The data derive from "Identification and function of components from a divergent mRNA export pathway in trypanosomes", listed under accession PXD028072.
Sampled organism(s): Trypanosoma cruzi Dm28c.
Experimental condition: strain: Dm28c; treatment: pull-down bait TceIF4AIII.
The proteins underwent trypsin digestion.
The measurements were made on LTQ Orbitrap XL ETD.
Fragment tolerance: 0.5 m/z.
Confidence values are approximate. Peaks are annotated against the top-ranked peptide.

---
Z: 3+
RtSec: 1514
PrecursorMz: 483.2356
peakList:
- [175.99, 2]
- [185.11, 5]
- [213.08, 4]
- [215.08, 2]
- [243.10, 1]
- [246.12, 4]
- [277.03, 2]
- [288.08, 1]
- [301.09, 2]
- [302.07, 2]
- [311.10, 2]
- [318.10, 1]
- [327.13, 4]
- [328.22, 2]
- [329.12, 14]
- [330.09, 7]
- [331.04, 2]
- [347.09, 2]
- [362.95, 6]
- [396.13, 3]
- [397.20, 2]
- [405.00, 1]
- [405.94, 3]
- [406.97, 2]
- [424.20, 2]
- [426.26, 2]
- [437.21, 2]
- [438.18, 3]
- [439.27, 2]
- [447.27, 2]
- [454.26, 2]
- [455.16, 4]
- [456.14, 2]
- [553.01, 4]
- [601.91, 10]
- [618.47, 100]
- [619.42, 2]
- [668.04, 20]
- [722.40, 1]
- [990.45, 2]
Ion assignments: 618.47 is y10²⁺, 668.04 is y11²⁺, 601.91 is b10²⁺, 185.11 is a2, 246.12 is y2, 553.01 is y9²⁺, 213.08 is b2, 990.45 is y8
Suggested sequence: IVMNC[Carbamidomethyl]PEKDDVK [0.95]
Chemical formula: C60H102N16O21S2
Calculated mass: 1446.6847 Da
Error: +0.2 ppm
Matched intensity: 63%
Measured neutral mass: 1446.685 Da
Order not fixed by the main ion series: C5-D10, V11-K12